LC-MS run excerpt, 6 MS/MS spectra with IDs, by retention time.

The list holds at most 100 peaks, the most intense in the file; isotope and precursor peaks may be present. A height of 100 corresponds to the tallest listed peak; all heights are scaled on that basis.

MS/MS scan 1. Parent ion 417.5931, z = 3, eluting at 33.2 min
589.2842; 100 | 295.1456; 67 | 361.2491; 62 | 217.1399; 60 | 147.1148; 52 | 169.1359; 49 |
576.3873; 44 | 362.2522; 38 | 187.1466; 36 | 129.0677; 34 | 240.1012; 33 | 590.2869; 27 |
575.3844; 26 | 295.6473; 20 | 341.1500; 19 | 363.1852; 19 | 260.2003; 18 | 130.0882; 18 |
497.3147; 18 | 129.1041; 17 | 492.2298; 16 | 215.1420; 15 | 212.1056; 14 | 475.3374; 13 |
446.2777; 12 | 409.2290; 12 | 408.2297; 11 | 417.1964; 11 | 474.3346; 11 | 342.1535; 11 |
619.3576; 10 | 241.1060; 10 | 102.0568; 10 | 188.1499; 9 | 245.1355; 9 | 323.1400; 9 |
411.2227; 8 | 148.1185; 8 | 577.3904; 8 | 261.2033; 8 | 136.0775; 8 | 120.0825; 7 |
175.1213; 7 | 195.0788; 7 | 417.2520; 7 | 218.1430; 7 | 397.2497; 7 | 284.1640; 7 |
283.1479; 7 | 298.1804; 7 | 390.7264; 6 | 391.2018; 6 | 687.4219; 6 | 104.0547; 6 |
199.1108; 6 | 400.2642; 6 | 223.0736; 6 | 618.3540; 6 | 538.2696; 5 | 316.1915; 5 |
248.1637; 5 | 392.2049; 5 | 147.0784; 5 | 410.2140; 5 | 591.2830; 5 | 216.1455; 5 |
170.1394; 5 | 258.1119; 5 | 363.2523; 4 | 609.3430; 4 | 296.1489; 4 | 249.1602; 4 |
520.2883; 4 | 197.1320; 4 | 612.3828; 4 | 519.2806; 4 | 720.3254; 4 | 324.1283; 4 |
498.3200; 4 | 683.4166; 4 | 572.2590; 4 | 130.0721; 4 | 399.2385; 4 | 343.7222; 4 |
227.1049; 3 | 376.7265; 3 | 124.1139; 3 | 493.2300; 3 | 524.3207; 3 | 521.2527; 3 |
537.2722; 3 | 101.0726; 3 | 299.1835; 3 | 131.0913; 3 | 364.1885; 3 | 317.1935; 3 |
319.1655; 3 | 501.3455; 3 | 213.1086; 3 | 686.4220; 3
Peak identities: 147.11 y1 | 400.26 y4 | 497.31 y5 | 249.16 y5++ | 612.38 b5 | 683.42 b6 | 129.10 y1-H2O | 130.09 y1-NH3 | 169.14 b3-H2O++ | 298.18 b5-NH3++ | 101.07 Imm-Q | 102.06 Imm-E | 131.09 y1-NH3 isotope | 148.12 y1 isotope | 498.32 y5 isotope
Top hit: KLIEQAAPPGVK
Assignment confidence: 90%
Could also be: nothing close
Formula: C57H99N15O16 | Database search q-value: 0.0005

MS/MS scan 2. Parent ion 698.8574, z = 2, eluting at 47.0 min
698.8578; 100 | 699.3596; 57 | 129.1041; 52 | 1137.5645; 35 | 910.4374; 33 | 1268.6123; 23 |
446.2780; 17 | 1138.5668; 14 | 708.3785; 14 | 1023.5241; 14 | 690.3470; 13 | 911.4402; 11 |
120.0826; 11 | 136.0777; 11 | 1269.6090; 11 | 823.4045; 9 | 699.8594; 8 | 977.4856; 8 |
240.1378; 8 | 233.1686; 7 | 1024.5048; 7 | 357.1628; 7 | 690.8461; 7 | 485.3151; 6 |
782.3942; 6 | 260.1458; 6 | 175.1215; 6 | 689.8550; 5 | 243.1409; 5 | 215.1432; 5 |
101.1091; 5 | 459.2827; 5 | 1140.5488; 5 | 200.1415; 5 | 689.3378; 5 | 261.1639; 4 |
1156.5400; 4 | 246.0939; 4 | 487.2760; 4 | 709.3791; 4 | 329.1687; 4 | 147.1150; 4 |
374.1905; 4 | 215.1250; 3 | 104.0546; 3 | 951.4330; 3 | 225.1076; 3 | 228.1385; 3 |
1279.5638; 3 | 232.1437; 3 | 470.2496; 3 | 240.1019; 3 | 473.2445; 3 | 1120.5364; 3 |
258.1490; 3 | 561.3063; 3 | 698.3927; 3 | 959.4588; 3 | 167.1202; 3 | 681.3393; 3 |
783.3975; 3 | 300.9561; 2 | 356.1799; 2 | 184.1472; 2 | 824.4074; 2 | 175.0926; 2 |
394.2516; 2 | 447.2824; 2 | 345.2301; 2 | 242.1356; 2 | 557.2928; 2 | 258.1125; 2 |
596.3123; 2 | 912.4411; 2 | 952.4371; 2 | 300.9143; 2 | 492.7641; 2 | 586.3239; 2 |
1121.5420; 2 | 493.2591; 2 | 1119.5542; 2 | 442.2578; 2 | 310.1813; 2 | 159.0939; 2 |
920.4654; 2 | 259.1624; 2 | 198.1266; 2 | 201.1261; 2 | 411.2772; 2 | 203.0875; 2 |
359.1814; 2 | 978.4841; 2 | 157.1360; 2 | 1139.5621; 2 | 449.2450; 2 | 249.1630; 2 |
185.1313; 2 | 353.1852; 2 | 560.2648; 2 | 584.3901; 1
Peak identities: 175.12 y1 | 232.14 y2 | 345.23 y3 | 446.28 y4 | 561.31 y5 | 708.38 y6 | 823.40 y7 | 910.44 y8 | 1023.52 y9 | 1137.56 y10 | 1268.61 y11 | 260.15 b2 | 374.19 b3 | 487.28 b4 | 689.34 b6 | 951.43 b8 | 1119.55 y10-H2O | 1120.54 y10-NH3 | 242.14 b2-H2O | 356.18 b3-H2O | 357.16 b3-NH3 | 470.25 b4-NH3 | 101.11 a1 | 459.28 a4 | 689.86 precursor-H2O++ | 690.35 precursor-NH3++ | 698.86 precursor++ | 200.14 internal NL-CO | 201.13 internal LS | 215.14 internal TL | 228.14 internal NL | 246.09 internal MN | 359.18 internal MNL | 104.05 Imm-M | 120.08 Imm-F | 447.28 y4 isotope | 690.85 precursor-NH3++ isotope | 699.36 precursor++ isotope | 699.86 precursor++ 2nd isotope | 709.38 y6 isotope | 824.41 y7 isotope | 911.44 y8 isotope | 912.44 y8 2nd isotope | 952.44 b8 isotope | 1121.54 y10-NH3 isotope | 1138.57 y10 isotope | 1139.56 y10 2nd isotope | 1269.61 y11 isotope
Top hit: KMNLSDFDTLGR
Assignment confidence: 99%
Could also be: nothing close
Formula: C59H97N17O20S | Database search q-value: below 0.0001
Likely also present: GSLYGGYNIYYK, 2+, precursor 699.35. Ions: 147.12 y1 | 258.15 b3 | 310.18 y2 | 473.24 y3 | 920.47 y7 | 977.49 y8 | 1140.55 y9

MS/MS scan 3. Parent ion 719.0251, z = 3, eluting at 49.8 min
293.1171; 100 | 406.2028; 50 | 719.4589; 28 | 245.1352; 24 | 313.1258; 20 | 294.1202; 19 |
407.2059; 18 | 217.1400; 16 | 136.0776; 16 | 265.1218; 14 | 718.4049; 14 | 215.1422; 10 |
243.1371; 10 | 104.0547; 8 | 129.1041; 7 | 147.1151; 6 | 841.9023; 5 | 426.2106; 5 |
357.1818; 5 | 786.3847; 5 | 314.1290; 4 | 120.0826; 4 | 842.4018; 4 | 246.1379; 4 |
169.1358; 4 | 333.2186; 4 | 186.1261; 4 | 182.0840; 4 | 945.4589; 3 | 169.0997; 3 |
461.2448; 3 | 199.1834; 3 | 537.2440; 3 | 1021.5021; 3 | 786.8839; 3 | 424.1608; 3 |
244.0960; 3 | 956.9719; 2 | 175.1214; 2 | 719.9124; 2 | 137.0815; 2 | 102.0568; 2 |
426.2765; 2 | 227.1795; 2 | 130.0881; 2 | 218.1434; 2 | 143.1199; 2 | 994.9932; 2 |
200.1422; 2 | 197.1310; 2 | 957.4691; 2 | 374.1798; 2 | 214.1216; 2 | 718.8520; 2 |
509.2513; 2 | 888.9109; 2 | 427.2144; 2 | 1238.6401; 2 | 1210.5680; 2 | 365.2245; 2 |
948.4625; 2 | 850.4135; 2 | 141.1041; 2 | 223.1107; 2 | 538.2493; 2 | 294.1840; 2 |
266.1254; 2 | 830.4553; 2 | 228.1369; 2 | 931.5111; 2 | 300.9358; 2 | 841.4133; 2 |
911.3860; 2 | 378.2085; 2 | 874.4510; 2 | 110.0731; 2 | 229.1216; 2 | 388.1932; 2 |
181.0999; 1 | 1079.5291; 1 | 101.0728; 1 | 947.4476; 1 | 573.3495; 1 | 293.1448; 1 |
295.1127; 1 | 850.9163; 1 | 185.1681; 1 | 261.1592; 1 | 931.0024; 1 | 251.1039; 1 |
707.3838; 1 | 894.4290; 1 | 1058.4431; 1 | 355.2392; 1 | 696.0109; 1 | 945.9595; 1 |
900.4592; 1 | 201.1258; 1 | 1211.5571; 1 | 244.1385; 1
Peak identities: 147.12 y1 | 333.22 y3 | 786.38 y13++ | 850.41 y14++ | 956.97 y16++ | 1021.50 y17++ | 243.14 b2 | 357.18 b3 | 129.10 y1-H2O | 130.09 y1-NH3 | 841.41 y14-H2O++ | 841.90 y14-NH3++ | 948.46 y16-NH3++ | 215.14 a2 | 101.07 Imm-Q | 102.06 Imm-E | 110.07 Imm-H | 120.08 Imm-F | 136.08 Imm-Y | 137.08 Imm-Y isotope | 244.14 b2 isotope | 786.88 y13++ isotope | 842.40 y14-NH3++ isotope | 850.92 y14++ isotope | 957.47 y16++ isotope
Top hit: IENVQGFEYDHDYLVSVK
Assignment confidence: 90%
Could also be: nothing close
Formula: C98H143N23O32 | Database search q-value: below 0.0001

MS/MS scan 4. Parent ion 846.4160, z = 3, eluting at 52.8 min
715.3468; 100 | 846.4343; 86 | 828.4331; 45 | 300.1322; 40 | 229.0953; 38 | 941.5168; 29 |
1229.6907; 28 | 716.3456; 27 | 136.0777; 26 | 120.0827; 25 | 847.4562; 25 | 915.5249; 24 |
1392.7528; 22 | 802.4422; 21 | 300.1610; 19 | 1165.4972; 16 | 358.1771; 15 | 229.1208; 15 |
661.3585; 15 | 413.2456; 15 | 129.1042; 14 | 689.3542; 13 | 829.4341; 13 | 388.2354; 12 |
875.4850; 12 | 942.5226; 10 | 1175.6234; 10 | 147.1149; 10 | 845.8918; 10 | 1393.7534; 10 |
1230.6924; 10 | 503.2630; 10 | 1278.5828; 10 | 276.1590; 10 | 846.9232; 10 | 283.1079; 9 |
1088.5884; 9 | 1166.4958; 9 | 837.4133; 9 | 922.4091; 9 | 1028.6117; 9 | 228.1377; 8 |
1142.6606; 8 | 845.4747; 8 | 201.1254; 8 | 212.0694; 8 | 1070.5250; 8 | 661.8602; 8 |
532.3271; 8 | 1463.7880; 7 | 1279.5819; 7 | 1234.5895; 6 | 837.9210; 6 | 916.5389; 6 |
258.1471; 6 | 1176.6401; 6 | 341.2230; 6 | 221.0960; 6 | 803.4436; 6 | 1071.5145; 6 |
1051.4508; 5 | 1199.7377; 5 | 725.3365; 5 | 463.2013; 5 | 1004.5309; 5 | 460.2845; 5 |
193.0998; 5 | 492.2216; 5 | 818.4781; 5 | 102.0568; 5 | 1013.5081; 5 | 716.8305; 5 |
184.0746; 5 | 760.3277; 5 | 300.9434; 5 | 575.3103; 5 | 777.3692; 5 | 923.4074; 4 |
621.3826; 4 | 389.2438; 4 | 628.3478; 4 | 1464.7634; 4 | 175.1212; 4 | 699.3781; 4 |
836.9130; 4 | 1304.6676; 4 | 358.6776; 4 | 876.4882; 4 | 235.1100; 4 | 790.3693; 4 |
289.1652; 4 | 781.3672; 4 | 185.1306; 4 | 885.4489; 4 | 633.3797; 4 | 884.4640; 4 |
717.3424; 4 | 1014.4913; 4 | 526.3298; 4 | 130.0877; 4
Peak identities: 175.12 y1 | 289.17 y3 | 388.24 y4 | 503.26 y5 | 715.35 y7 | 358.18 y7++ | 828.43 y8 | 941.52 y9 | 1088.59 y10 | 1175.62 y11 | 1304.67 y12 | 699.38 b7 | 884.46 b9 | 1013.51 b10 | 1070.53 b11 | 725.34 b14++ | 716.83 b14-NH3++ | 102.06 Imm-E | 120.08 Imm-F | 136.08 Imm-Y | 358.68 y7++ isotope | 716.35 y7 isotope | 717.34 y7 2nd isotope | 829.43 y8 isotope | 942.52 y9 isotope
Top hit: GALKEEANAEGYESFIIPDDVGGR
Assignment confidence: 90%
Could also be: nothing close
Formula: C110H169N29O40 | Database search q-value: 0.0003
Likely also present: NNAYSNLLLNDAIEK, 2+, precursor 846.45. Ions: 147.11 y1 | 229.10 b2 | 276.16 y2 | 300.13 b3 | 389.24 y3 | 460.28 y4 | 463.20 b4 | 575.31 y5 | 689.35 y6 | 802.44 y7 | 915.52 y8 | 1028.61 y9 | 1142.66 y10 | 1229.69 y11 | 1392.75 y12 | 1463.79 y13

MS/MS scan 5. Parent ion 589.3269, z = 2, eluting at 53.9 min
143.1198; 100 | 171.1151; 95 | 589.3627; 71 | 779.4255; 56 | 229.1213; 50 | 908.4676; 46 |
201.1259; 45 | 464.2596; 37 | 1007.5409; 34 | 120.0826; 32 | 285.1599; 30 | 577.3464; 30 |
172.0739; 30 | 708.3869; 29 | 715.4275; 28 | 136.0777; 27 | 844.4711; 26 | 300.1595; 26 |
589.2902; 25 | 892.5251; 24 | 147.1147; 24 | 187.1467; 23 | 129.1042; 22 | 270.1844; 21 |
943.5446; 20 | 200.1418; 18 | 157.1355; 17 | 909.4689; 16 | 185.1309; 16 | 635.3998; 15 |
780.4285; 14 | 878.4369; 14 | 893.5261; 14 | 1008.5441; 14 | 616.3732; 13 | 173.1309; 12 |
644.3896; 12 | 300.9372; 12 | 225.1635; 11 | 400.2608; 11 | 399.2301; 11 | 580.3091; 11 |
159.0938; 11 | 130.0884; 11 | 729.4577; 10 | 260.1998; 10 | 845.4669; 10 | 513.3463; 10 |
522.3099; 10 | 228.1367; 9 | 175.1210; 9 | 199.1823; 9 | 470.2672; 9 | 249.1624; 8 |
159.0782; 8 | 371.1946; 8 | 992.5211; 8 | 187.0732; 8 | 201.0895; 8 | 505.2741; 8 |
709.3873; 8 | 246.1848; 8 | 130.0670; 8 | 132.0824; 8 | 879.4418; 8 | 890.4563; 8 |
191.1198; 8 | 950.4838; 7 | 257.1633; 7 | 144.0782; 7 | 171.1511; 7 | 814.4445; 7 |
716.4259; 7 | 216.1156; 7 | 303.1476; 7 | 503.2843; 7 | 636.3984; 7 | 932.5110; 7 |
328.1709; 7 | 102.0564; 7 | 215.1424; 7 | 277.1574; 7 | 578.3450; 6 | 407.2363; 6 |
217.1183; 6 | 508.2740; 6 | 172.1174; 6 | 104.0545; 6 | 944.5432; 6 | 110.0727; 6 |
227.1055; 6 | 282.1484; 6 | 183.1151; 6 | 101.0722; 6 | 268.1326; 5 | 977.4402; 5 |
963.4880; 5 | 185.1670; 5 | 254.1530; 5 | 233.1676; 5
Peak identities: 147.11 y1 | 260.20 y2 | 407.24 y3 | 464.26 y4 | 577.35 y5 | 708.39 y6 | 779.43 y7 | 908.47 y8 | 1007.54 y9 | 171.12 b2 | 270.18 b3 | 399.23 b4 | 470.27 b5 | 129.10 y1-H2O | 130.09 y1-NH3 | 400.26 y4-CH4SO | 513.35 y5-CH4SO | 644.39 y6-CH4SO | 715.43 y7-CH4SO | 844.47 y8-CH4SO | 890.46 y8-H2O | 943.54 y9-CH4SO | 143.12 a2 | 282.15 internal VEA-H2O | 300.16 internal VEA | 102.06 Imm-E | 104.05 Imm-M | 172.12 b2 isotope | 578.35 y5 isotope | 709.39 y6 isotope | 716.43 y7-CH4SO isotope | 780.43 y7 isotope | 845.47 y8-CH4SO isotope | 909.47 y8 isotope | 944.54 y9-CH4SO isotope | 1008.54 y9 isotope
Top hit: AVVEAMLGM(ox)LK
Assignment confidence: 99%
Could also be: nothing close
Formula: C51H92N12O15S2 | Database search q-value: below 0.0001

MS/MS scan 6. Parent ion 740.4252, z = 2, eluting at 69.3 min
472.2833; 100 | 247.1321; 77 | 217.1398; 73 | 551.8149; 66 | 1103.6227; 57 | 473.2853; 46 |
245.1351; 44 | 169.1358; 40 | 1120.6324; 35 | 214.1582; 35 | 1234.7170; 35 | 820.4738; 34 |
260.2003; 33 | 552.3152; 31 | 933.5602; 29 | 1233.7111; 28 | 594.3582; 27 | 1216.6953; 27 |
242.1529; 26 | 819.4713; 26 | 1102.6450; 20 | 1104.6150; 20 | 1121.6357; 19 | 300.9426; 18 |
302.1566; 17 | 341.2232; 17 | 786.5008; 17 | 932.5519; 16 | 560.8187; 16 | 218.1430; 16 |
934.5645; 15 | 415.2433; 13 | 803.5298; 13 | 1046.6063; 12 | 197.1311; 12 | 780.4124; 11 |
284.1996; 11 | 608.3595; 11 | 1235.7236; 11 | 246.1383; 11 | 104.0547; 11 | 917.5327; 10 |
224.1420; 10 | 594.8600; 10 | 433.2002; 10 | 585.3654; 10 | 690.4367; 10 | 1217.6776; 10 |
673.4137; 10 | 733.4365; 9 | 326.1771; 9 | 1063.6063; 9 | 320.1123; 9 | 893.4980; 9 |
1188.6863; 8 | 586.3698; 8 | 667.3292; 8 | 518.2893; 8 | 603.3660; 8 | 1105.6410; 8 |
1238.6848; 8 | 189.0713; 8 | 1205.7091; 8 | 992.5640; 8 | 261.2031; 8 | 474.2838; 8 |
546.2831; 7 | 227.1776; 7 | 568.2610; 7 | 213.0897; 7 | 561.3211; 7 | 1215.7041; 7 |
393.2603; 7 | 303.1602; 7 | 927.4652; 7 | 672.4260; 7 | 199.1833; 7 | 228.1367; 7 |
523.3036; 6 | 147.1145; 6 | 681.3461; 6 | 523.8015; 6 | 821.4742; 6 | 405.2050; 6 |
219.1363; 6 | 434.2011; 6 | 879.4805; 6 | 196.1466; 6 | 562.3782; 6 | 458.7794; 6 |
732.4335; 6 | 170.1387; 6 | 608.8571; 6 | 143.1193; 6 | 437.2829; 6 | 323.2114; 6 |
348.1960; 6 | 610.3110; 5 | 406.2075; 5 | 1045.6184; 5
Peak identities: 247.13 y2 | 546.28 y5 | 927.47 y8 | 1238.68 y11 | 242.15 b2 | 341.22 b3 | 690.44 b6 | 803.53 b7 | 1063.61 b9 | 1120.63 b10 | 560.82 b10++ | 1233.71 b11 | 224.14 b2-H2O | 323.21 b3-H2O | 437.28 b4-NH3 | 672.43 b6-H2O | 673.41 b6-NH3 | 786.50 b7-NH3 | 393.26 b7-H2O++ | 917.53 b8-NH3 | 458.78 b8-H2O++ | 523.30 b9-H2O++ | 1103.62 b10-NH3 | 551.81 b10-H2O++ | 1215.70 b11-H2O | 1216.70 b11-NH3 | 608.36 b11-H2O++ | 214.16 a2 | 284.20 internal GLL | 104.05 Imm-M | 523.80 b9-H2O++ isotope | 552.32 b10-H2O++ isotope | 561.32 b10++ isotope | 608.86 b11-H2O++ isotope | 1121.64 b10 isotope | 1234.72 b11 isotope | 1235.72 b11 2nd isotope
Top hit: QLVIVHLMEGLLD
Assignment confidence: 99%
Could also be: nothing close
Formula: C67H114N16O19S | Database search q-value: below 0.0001
Likely also present: IMMGLLSFIPDLK, 2+, precursor 739.42. Ions: 147.11 y1 | 245.14 b2 | 260.20 y2 | 433.20 b4 | 472.28 y4 | 585.37 y5 | 732.43 y6 | 819.47 y7 | 932.55 y8

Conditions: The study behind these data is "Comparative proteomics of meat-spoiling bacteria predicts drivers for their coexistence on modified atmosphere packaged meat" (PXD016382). Recorded for this sample: material: bacterial cells; medium: meat simulation medium; time: exponential growth phase. The sample was digested using trypsin. Precursors were fragmented using HCD; instrument: Q Exactive HF-X.